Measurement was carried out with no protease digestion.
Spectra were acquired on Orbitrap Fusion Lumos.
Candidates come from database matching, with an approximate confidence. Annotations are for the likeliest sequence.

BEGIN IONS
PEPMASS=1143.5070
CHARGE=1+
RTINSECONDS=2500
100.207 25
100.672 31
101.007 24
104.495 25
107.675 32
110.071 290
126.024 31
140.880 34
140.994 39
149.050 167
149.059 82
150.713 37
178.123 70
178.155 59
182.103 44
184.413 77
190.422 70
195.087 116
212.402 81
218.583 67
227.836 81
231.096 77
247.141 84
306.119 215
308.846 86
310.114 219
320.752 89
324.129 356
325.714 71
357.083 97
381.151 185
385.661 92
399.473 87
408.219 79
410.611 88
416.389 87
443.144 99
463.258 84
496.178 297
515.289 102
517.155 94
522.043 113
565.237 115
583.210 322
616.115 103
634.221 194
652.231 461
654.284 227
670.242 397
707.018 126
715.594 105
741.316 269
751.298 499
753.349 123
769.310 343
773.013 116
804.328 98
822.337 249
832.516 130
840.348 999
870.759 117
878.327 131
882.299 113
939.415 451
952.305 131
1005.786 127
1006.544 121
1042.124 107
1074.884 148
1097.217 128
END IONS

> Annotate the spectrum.
b(3) 324.13, b(4) 381.15, b(5) 496.18, b(6) 583.21, b(7) 670.24, b(8) 769.31, b(9) 840.35, b(10) 939.42, b(7)-H2O 652.23, b(8)-H2O 751.30, b(9)-H2O 822.34, a(8) 741.32, internal HG 195.09, internal HGD 310.11, imm. H 110.07

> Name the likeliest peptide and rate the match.
GEHGDSSVAVW - 99%

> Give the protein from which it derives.
L-lactate dehydrogenase B chain (LDHB, P07195), residues 192 to 202.

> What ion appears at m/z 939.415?
m/z 939.415: b(10), the first 10 residues (GEHGDSSVAV), charge 1+.

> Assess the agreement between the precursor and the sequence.
The error is +0.4 ppm relative to the theoretical m/z of 1143.5065.

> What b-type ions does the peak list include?
b3, b4, b5, b6, b7, b8, b9 and b10.